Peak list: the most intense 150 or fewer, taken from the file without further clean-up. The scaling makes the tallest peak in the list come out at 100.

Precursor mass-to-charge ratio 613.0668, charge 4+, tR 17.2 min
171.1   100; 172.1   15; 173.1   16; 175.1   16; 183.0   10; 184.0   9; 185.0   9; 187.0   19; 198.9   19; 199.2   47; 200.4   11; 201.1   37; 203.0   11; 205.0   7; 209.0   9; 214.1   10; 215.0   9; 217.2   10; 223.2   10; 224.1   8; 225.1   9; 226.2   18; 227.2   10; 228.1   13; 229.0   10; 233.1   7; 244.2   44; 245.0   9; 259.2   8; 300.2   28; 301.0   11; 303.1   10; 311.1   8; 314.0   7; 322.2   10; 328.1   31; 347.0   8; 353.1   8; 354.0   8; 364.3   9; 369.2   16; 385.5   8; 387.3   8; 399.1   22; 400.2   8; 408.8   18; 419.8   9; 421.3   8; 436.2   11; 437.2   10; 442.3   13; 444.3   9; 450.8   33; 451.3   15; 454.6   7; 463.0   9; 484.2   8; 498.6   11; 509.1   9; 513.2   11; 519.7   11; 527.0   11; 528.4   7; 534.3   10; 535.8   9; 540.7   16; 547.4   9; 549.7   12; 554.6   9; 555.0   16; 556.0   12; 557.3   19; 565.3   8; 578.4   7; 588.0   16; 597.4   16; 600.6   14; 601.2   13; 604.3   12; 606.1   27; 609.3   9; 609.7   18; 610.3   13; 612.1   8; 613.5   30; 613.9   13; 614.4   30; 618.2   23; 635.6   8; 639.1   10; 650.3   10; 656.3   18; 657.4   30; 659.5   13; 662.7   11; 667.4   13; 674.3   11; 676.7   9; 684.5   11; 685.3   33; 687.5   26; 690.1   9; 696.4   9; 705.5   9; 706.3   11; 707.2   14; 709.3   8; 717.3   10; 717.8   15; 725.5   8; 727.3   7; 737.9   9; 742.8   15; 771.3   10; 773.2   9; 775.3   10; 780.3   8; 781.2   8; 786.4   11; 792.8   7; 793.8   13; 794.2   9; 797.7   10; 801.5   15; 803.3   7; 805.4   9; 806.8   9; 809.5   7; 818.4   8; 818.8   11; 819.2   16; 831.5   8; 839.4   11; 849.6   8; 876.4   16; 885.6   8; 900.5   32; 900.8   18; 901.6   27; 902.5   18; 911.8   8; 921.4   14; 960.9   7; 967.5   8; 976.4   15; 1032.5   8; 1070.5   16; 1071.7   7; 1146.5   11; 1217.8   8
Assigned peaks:
ion	m/z
a2	171.1
b2	199.2
y2	244.2
y8++	450.8
y8	900.5
b3	328.1
a3	300.2
b4	399.1
y10	1070.5
b15++ or y14++	775.3
y5	547.4
b4 isotope	400.2
y11	1217.8
y15++	818.4
y18-H2O++	967.5
y15-H2O++	809.5
y7	803.3
y10 isotope	1071.7
Proposed peptide: VVEAVNSDSDSEFGIPKKTTTPK, 99%
Mods: none; Calculated monoisotopic mass: 2448.2384 Da; Precursor mass error: -0.1 ppm; Backbone bonds with an ion: 10 of 22; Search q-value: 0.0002; Protein: DNA topoisomerase 2-beta (TOP2B, Q02880); Precursor neutral mass: 2448.238 Da

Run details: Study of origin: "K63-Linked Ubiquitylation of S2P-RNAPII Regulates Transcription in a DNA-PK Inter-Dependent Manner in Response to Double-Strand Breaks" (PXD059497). The sample was sourced from Homo sapiens. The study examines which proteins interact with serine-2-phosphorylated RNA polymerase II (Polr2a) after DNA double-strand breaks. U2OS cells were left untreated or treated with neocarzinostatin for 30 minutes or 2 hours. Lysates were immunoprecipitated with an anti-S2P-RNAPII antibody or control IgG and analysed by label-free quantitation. Proteins were digested with trypsin. Instrument: Orbitrap Fusion Lumos; fragmentation: HCD. Fragments were measured at unit resolution, so match them within 0.5 m/z.